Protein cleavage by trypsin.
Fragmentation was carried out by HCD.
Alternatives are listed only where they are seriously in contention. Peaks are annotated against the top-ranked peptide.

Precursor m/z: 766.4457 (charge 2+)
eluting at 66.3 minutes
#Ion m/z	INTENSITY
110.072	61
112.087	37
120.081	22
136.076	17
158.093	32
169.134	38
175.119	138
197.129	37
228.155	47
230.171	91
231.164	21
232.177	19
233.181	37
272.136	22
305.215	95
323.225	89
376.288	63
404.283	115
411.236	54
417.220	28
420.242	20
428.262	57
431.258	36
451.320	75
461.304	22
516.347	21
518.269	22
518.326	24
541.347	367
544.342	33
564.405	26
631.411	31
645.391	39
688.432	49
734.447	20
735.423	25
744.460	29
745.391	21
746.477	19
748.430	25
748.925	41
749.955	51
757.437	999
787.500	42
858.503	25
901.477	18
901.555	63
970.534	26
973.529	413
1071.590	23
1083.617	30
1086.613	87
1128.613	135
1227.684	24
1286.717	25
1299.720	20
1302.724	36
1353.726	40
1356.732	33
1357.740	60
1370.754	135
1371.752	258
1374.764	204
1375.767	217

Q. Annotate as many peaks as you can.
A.
175.12,y_1 +R
417.22,y_4 +GAN
518.27,y_5 +T
745.39,y_7 +NL
1071.59,y_11
1128.61,y_12 +G
404.28,b_1 +(tmtpro)-V
461.30,b_2 +G
518.33,b_3 +G
631.41,b_4 +L
688.43,b_5 +G
787.50,b_6 +V
158.09,y_1-NH3
272.14,y_2-NH3
376.29,a_1
757.44,precursor-H2O^2
112.09,imm R-NH3
305.22,whole tag

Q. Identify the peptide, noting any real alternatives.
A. (tmtpro)-VGGLGVNLTGANR (near certain, 99%)

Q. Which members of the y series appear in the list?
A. y1, y4, y5, y7, y11 and y12.

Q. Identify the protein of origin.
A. DNA excision repair protein ERCC-6 (ERCC6, Q03468, Homo sapiens), residues 916 to 928.

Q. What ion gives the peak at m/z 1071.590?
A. The peak at m/z 1071.590 is assigned to y_11, which represents the last 11 residues (GLGVNLTGANR), charge 1+.